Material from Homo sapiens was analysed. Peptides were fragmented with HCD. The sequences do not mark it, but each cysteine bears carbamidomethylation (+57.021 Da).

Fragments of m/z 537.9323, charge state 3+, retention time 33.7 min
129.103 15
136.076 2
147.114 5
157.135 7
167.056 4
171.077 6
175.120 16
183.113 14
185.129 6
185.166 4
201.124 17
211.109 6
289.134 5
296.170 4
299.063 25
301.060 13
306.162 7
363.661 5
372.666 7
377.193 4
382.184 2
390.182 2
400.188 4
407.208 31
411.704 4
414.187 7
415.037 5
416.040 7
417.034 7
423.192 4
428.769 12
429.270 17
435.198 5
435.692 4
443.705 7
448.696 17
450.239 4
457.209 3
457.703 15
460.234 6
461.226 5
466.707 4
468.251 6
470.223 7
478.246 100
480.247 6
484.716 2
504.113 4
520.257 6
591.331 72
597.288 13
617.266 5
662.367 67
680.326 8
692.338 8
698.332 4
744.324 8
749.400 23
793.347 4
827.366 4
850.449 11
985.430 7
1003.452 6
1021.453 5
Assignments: 175.120 y(1)+ | 306.162 y(2)+ | 407.208 y(3)+ | 478.246 y(4)+ | 591.331 y(5)+ | 296.170 y(5)++ | 662.367 y(6)+ | 749.400 y(7)+ | 850.449 y(8)+ | 692.338 y(12)++ | 1021.453 b(9)+ | 289.134 y(2)-NH3+ | 390.182 y(3)-NH3+ | 460.234 y(4)-H2O+ | 211.109 b(2)-H2O+ | 468.251 b(4)-H2O+ | 597.288 b(5)-H2O+ | 744.324 b(6)-H2O+ | 372.666 b(6)-H2O++ | 423.192 b(7)-H2O++ | 466.707 b(8)-H2O++ | 1003.452 b(9)-H2O+ | 201.124 a(2)+ | 157.135 int. AL-CO | 185.129 int. AL
Possible sequences:
1. EVKEEM[Oxidation]TSALATMR (0.99)
Formula: C65H114N18O25S2
Calculated mass: 1610.7644 Da
Error: +6.6 ppm
Matched intensity: 61%
Species: Homo sapiens
Order not fixed by the main ion series: E1-V2, K3-M6